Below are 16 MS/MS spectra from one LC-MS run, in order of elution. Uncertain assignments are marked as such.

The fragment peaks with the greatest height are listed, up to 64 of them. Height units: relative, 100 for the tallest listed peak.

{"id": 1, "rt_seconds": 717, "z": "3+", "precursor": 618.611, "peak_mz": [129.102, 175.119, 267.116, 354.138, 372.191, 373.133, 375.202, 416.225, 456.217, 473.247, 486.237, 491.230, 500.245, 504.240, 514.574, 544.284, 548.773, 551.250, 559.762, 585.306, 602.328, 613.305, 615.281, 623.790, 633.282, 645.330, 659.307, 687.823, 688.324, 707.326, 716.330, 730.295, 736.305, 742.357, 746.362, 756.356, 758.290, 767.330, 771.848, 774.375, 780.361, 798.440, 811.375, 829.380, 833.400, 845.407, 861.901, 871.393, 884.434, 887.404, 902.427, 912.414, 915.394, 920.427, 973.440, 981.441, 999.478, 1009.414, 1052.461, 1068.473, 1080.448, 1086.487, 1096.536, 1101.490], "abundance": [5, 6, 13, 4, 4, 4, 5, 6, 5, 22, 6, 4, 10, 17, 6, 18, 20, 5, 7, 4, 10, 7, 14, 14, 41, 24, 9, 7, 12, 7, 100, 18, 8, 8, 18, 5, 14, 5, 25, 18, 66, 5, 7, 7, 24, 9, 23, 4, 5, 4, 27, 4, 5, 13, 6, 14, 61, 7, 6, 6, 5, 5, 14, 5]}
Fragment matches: none
Candidates: not identified
Observed mass: 1852.811 Da

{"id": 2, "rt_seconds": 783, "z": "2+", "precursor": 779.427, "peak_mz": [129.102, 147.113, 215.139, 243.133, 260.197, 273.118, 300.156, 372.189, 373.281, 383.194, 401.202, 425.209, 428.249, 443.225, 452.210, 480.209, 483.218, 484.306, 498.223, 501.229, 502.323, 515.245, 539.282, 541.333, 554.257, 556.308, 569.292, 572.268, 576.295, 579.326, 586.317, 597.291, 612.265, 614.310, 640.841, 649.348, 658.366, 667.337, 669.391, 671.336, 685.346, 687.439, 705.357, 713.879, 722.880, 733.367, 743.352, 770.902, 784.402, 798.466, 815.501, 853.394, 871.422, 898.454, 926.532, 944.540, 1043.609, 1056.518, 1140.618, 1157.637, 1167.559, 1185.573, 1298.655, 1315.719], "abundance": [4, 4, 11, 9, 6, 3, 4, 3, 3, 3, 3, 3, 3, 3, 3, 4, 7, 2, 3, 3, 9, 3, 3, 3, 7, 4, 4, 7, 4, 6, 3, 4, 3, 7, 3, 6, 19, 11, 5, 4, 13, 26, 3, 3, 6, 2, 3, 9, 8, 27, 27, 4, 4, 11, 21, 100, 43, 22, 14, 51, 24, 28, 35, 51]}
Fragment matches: none
Candidates: no reliable match
Observed mass: 1556.839 Da

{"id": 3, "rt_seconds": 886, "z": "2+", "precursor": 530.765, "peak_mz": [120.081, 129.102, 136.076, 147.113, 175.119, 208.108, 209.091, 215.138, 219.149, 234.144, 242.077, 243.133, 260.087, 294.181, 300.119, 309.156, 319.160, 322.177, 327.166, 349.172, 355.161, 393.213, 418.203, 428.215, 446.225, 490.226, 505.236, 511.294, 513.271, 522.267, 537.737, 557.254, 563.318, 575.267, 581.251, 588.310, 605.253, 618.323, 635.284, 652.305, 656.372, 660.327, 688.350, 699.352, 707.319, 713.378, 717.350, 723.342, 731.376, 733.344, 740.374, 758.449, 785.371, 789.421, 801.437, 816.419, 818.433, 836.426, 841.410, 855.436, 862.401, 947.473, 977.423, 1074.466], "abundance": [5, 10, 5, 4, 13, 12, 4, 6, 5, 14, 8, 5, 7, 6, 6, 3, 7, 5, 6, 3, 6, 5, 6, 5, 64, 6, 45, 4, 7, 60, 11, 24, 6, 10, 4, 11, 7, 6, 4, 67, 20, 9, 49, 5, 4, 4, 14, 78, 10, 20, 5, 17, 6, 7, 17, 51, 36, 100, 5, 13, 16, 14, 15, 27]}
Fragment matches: 147.113 is y1 | 234.144 is y2 | 349.172 is y3 | 446.225 is y4 | 575.267 is y5 | 688.350 is y6 | 801.437 is y7 | 260.087 is b3 | 129.102 is y1-H2O | 428.215 is y4-H2O | 557.254 is y5-H2O | 242.077 is b3-H2O | 355.161 is b4-H2O | 300.119 is internal PDS
Candidates:
1) N(+0.98)GSIIEPDSK - 95%
PTMs: deamidation on N1
Observed mass: 1059.515 Da

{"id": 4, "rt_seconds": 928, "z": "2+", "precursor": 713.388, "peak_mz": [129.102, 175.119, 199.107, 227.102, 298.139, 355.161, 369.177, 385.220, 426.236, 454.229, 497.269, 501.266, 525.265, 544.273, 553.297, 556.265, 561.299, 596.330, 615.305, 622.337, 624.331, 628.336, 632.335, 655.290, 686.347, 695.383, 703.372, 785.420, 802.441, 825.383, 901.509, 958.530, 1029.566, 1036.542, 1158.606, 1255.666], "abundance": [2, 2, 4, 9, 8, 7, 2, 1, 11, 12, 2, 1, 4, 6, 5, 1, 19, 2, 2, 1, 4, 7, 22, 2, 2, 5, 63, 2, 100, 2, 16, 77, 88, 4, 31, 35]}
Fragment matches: none
Candidates: not identified
Observed mass: 1424.761 Da

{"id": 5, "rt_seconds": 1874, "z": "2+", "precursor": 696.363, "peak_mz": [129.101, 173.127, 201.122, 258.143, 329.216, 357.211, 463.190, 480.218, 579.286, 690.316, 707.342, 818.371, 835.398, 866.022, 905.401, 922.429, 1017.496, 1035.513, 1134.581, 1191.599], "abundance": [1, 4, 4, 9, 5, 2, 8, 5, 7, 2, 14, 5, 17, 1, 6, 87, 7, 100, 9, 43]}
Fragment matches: 480.218 is y3 | 579.286 is y4 | 707.342 is y5 | 835.398 is y6 | 922.429 is y7 | 1035.513 is y8 | 1134.581 is y9 | 1191.599 is y10 | 201.122 is b2 | 258.143 is b3 | 357.211 is b4 | 463.190 is y3-NH3 | 690.316 is y5-NH3 | 818.371 is y6-NH3 | 905.401 is y7-NH3 | 1017.496 is y8-H2O | 173.127 is a2 | 329.216 is a4
Candidates:
1) SLGVLSQQVW(+31.99)SR - 85%
PTMs: dioxidation on W10
Observed mass: 1390.711 Da

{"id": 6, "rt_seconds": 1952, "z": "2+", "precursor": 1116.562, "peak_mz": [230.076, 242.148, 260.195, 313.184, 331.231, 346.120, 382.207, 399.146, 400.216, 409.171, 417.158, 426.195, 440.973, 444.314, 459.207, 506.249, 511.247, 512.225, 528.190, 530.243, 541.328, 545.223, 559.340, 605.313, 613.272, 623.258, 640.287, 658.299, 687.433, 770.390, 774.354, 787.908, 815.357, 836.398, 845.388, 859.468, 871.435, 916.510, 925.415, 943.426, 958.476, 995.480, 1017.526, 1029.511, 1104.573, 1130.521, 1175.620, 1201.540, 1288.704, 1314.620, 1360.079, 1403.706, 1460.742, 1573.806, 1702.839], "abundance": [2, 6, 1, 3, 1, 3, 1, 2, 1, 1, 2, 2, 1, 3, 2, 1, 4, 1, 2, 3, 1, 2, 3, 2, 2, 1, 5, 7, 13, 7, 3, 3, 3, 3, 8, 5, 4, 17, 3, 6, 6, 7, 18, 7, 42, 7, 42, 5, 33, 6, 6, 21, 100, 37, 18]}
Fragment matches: 260.195 is y2 | 331.231 is y3 | 444.314 is y4 | 559.340 is y5 | 687.433 is y6 | 916.510 is y9 | 1104.573 is y11 | 1175.620 is y12 | 1288.704 is y13 | 1460.742 is y15 | 242.148 is b2 | 313.184 is b3 | 400.216 is b4 | 658.299 is b6 | 943.426 is b9 | 541.328 is y5-H2O | 382.207 is b4-H2O | 511.247 is b5-H2O | 512.225 is b5-NH3 | 640.287 is b6-H2O | 925.415 is b9-H2O | 230.076 is internal GGD | 346.120 is internal SEE | 417.158 is internal ASEE | 459.207 is internal SEEL
Candidates:
1) LQASEELGDLASTGGDKDLALK as its M+1 isotope - 99%
PTMs: none
Observed mass: 2231.109 Da (M+1 peak)

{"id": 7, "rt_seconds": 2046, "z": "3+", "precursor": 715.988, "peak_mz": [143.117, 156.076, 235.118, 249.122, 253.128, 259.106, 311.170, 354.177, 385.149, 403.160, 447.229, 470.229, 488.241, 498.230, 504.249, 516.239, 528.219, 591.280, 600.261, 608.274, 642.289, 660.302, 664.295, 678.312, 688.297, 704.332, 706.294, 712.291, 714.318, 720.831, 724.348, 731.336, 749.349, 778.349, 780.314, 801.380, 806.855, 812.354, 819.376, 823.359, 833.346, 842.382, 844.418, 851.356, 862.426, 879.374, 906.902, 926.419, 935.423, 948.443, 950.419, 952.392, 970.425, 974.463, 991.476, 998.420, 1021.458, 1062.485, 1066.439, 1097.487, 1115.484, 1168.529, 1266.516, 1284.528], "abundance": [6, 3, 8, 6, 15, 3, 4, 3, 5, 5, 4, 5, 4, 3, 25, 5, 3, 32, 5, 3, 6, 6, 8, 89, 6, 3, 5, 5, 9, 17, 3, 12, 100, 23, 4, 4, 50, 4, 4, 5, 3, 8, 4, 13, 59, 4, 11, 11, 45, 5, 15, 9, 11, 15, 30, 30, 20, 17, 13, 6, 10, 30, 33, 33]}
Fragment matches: 447.229 is y4 | 504.249 is y5 | 678.312 is y7 | 749.349 is y8 | 862.426 is y9 | 664.295 is y13 2+ | 720.831 is y14 2+ | 778.349 is y15 2+ | 806.855 is y16 2+ | 906.902 is y18 2+ | 935.423 is y19 2+ | 591.280 is b6 | 706.294 is b7 | 819.376 is b8 | 948.443 is b9 | 1062.485 is b10 | 1284.528 is b12 | 660.302 is y7-H2O | 731.336 is y8-H2O | 844.418 is y9-H2O | 498.230 is y10-H2O 2+ | 926.419 is y19-H2O 2+ | 259.106 is b2-H2O | 403.160 is b4-H2O | 516.239 is b5-H2O | 688.297 is b7-H2O | 801.380 is b8-H2O | 1115.484 is b11-H2O | 1266.516 is b12-H2O | 249.122 is a2
Candidates:
1) EFGSIGDIENAEIASSGGQSR plus a sodium ion in place of a proton (+21.982 Da), site not determined - 90%
Observed mass: 2144.942 Da

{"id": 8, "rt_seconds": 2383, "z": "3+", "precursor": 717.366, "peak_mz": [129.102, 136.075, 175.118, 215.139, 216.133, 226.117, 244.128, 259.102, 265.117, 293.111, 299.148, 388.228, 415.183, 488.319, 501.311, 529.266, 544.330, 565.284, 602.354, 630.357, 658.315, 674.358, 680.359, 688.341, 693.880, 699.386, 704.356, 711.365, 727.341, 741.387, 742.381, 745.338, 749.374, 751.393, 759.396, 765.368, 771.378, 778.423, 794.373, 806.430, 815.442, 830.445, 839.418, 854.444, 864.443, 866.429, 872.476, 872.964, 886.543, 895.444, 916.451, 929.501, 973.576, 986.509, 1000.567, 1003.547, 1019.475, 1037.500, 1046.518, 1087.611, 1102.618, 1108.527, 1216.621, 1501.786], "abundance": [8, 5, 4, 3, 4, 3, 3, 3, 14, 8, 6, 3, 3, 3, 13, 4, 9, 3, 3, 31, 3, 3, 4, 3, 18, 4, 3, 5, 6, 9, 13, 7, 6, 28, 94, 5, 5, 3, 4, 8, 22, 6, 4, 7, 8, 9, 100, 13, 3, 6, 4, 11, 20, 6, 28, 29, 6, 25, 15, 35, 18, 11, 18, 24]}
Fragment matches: 175.118 is y1 | 388.228 is y3 | 630.357 is y5 | 759.396 is y6 | 929.501 is b9 | 741.387 is y6-H2O
Candidates:
1) ALSRLSEATC(+57.02)LADEIEVNR as its M+3 isotope - 75%
Observed mass: 2149.076 Da (M+3 peak)

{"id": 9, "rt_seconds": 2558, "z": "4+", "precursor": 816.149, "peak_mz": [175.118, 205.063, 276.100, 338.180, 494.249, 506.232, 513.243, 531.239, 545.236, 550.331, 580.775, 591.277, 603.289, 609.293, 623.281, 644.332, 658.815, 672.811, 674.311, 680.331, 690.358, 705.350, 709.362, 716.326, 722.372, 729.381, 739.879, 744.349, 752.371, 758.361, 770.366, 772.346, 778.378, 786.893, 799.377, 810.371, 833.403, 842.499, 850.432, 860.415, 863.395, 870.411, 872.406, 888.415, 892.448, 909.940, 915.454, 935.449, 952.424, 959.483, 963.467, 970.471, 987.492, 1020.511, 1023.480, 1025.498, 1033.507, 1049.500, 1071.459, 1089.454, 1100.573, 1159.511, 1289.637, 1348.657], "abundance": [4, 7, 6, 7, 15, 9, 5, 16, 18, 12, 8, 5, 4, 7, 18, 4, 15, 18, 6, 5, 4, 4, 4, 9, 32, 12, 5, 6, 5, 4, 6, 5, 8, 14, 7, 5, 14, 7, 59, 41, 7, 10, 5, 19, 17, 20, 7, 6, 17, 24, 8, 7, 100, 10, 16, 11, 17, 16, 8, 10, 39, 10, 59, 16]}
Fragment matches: 175.118 is y1 | 338.180 is y2 | 550.331 is y4 | 722.372 is y6 | 850.432 is y7 | 987.492 is y8 | 494.249 is y8 2+ | 1100.573 is y9 | 758.361 is y13 2+ | 786.893 is y14 2+ | 860.415 is y15 2+ | 909.940 is y16 2+ | 959.483 is y17 2+ | 205.063 is b2 | 276.100 is b3 | 952.424 is b9 | 1089.454 is b10 | 545.236 is b10 2+ | 623.281 is b12 2+ | 672.811 is b13 2+ | 705.350 is y6-NH3 | 833.403 is y7-NH3 | 970.471 is y8-NH3 | 778.378 is y14-NH3 2+ | 888.415 is b9-CH4SO | 1071.459 is b10-H2O | 1023.480 is b20-NH3 2+
Candidates:
1) GM(+15.99)ALNLQADHVGVVVFGNDSVIHQGDLVYR, carrying a sodium ion in place of a proton (+21.982 Da) at an undetermined site - 90%
Observed mass: 3260.567 Da

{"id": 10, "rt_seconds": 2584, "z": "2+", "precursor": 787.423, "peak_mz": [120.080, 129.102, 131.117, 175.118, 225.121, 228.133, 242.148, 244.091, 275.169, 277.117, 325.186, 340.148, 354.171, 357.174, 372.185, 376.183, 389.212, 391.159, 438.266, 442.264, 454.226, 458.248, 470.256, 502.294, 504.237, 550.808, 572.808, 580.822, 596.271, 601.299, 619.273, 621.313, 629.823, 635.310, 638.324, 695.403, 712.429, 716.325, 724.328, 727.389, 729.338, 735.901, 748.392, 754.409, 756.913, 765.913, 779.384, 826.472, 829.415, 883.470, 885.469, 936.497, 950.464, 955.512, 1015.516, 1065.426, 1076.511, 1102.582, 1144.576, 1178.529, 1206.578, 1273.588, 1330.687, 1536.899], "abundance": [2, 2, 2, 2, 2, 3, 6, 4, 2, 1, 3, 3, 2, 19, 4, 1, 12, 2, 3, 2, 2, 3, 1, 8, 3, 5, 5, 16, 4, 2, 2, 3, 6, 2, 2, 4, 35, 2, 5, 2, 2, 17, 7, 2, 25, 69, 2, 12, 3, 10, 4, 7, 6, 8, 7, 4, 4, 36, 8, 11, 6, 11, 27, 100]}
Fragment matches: 275.169 is y2 | 389.212 is y3 | 502.294 is y4 | 712.429 is y6 | 826.472 is y7 | 955.512 is y8 | 1102.582 is y9 | 1330.687 is y11 | 242.148 is b2 | 357.174 is b3 | 470.256 is b4 | 129.102 is y1-H2O | 372.185 is y3-NH3 | 695.403 is y6-NH3 | 225.121 is b2-NH3 | 340.148 is b3-NH3 | 729.338 is b6-NH3 | 442.264 is a4 | 325.186 is internal NPL | 376.183 is internal DIF | 391.159 is internal FEN | 438.266 is internal NPLI | 454.226 is internal ENPL | 120.080 is F immonium
Candidates:
1) LQDIFENPLINQK as its M+2 isotope - 99%
PTMs: none
Observed mass: 1572.831 Da (M+2 peak)

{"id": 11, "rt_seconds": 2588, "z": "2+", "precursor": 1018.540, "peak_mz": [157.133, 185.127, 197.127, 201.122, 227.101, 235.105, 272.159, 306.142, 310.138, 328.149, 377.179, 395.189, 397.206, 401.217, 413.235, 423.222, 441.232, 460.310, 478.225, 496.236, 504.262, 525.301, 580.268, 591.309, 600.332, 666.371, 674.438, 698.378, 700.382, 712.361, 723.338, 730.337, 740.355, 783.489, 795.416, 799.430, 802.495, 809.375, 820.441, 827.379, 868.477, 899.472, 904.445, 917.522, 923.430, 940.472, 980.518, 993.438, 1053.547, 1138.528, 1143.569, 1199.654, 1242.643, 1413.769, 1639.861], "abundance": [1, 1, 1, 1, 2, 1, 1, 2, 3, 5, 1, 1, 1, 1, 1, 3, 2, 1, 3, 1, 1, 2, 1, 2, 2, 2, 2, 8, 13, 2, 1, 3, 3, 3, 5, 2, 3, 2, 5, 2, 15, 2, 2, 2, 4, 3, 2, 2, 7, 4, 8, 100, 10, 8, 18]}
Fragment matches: 460.310 is y4 | 674.438 is y6 | 802.495 is y7 | 917.522 is y8 | 1199.654 is y11 | 600.332 is y11 2+ | 1413.769 is y13 | 1639.861 is y15 | 820.441 is y15 2+ | 397.206 is b4 | 698.378 is y13-H2O 2+ | 201.122 is a2 | 197.127 is internal VP | 227.101 is internal PE | 310.138 is internal PET-H2O | 328.149 is internal PET | 395.189 is internal PAPE | 441.232 is internal PETI | 496.236 is internal PAPET
Candidates:
1) EVPAPETIPNADQTLSLIK - 90%
PTMs: none
Observed mass: 2035.065 Da
Cleavage: one end was not made by the enzyme

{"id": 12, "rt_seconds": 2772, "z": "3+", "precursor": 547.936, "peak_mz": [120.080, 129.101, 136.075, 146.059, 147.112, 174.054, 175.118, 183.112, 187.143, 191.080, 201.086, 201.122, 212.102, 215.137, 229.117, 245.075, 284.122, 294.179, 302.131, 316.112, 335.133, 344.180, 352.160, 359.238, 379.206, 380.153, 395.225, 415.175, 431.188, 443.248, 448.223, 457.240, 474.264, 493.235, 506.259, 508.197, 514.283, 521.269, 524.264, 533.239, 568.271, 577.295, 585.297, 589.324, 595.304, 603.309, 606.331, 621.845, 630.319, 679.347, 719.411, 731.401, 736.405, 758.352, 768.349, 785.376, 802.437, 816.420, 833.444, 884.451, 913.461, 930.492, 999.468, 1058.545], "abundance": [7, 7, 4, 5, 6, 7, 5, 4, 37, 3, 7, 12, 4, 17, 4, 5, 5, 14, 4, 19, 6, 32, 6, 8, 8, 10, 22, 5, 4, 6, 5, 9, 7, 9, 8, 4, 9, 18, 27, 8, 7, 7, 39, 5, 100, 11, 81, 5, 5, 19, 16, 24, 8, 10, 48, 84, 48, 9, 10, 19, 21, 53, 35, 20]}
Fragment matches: 147.112 is y1 | 294.179 is y2 | 395.225 is y3 | 524.264 is y4 | 595.304 is y5 | 785.376 is y6 | 884.451 is y7 | 999.468 is y8 | 215.137 is b2 | 344.180 is b3 | 443.248 is b4 | 514.283 is b5 | 758.352 is b7 | 129.101 is y1-H2O | 506.259 is y4-H2O | 577.295 is y5-H2O | 768.349 is y6-NH3 | 187.143 is a2 | 201.086 is internal AE | 201.122 is internal EV-CO | 229.117 is internal EV | 245.075 is internal ED | 284.122 is internal AET-H2O | 302.131 is internal AET | 316.112 is internal AED | 120.080 is F immonium
Candidates:
1) TLEVAEDVW(+3.99)AETFK - 90%
PTMs: oxidation to kynurenine on W9
Observed mass: 1640.786 Da

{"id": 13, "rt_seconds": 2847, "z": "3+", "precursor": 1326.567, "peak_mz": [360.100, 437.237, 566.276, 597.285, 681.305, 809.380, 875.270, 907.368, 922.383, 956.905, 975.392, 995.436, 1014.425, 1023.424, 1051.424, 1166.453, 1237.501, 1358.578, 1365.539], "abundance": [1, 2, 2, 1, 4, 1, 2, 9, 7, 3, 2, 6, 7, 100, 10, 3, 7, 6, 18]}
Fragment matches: 922.383 is y8 | 1051.424 is y9 | 1166.453 is y10 | 1237.501 is y11 | 1365.539 is y13 | 1023.424 is y19 2+ | 1358.578 is b13 | 1014.425 is y19-H2O 2+ | 360.100 is internal DED | 437.237 is internal PPLE | 566.276 is internal PPLEE | 681.305 is internal PPLEED
Candidates:
1) LGLSIDEDEEGEAVDEDLPPLEEDGAADEGSRMEEVD as its M+3 isotope - 60%
Observed mass: 3976.679 Da (M+3 peak)

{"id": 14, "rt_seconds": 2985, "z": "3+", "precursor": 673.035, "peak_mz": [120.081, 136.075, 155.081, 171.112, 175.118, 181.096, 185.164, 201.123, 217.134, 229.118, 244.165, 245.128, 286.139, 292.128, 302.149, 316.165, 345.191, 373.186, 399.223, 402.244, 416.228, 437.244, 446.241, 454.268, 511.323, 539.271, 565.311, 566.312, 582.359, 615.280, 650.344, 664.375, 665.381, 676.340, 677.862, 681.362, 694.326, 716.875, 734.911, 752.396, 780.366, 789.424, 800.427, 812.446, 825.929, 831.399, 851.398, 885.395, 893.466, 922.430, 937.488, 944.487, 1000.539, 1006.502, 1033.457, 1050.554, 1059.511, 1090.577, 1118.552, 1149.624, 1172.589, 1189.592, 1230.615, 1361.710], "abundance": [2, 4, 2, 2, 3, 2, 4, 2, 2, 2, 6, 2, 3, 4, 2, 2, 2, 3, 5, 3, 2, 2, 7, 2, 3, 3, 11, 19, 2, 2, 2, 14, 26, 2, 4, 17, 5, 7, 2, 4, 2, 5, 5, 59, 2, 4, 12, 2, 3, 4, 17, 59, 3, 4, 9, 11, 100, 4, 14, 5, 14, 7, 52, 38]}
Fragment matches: 244.165 is y2 | 511.323 is y5 | 582.359 is y6 | 800.427 is y7 | 937.488 is y8 | 1050.554 is y9 | 1149.624 is y10 | 1361.710 is y12 | 681.362 is y12 2+ | 716.875 is y13 2+ | 752.396 is y14 2+ | 825.929 is y15 2+ | 185.164 is a2 | 302.149 is internal GPF | 316.165 is internal PFA | 373.186 is internal GPFA | 780.366 is internal PDVIHW(+31.99) | 120.081 is F immonium
Candidates:
1) VIGPFAAPDVIHW(+31.99)APGLPK - 90%
PTMs: dioxidation on W13
Observed mass: 2016.083 Da

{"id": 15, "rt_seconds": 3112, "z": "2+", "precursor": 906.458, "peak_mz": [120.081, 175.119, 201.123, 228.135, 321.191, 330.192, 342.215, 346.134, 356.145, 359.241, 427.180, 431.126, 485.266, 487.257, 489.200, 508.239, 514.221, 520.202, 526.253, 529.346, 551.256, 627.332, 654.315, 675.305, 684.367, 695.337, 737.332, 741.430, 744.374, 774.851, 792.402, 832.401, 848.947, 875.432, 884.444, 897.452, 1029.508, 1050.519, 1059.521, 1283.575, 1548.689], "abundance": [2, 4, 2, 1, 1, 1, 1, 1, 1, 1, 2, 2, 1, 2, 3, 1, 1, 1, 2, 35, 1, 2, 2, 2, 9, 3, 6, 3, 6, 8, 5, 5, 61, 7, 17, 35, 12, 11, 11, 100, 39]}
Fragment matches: none
Candidates: not identified
Observed mass: 1810.901 Da

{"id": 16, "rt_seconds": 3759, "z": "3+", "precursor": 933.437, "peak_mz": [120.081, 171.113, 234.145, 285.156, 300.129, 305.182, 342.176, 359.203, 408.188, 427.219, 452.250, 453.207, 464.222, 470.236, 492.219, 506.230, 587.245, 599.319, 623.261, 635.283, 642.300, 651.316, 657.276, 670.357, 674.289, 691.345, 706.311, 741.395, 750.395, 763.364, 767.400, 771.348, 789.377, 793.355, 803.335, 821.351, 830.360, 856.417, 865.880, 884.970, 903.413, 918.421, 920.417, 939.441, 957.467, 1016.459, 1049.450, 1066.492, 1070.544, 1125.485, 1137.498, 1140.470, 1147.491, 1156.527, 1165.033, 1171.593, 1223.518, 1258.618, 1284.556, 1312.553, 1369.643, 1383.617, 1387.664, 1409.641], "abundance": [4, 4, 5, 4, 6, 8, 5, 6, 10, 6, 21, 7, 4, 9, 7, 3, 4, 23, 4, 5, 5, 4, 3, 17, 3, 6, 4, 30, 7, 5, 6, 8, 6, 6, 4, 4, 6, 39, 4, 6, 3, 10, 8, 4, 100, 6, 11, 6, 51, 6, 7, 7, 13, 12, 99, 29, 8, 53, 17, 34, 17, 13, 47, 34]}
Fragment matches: 234.145 is y2 | 305.182 is y3 | 452.250 is y4 | 599.319 is y5 | 670.357 is y6 | 741.395 is y7 | 856.417 is y8 | 957.467 is y9 | 1070.544 is y10 | 1171.593 is y11 | 1258.618 is y12 | 1387.664 is y13 | 1016.459 is y18 2+ | 1165.033 is y21 2+ | 171.113 is b2 | 285.156 is b3 | 342.176 is b4 | 470.236 is b5 | 767.400 is b8 | 918.421 is b9 | 1312.553 is b12 | 939.441 is y9-H2O | 1369.643 is y13-H2O | 1156.527 is y21-NH3 2+ | 453.207 is b5-NH3 | 651.316 is b7-NH3 | 1147.491 is b11-H2O | 1284.556 is a12 | 300.129 is internal NGQ | 120.081 is F immonium
Candidates:
1) GLNGQPTVEC(+57.02)SFVESTLTDAAFFASK and a sodium ion in place of a proton (+21.982 Da), position not fixed by the fragments - 90%
Observed mass: 2797.289 Da

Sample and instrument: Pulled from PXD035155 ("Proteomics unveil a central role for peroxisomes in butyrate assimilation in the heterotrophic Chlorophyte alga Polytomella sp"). Sampled organism(s): Polytomella sp. SAG 198.80. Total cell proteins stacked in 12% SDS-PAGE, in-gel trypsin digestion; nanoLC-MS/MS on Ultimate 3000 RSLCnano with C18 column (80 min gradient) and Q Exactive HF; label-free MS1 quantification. Recorded for this sample: strain: SAG 198.80; material: cells; medium: HAP medium with acetate (1 gC/L); time: exponential growth phase. For digestion, trypsin was used. Instrument: Q Exactive HF.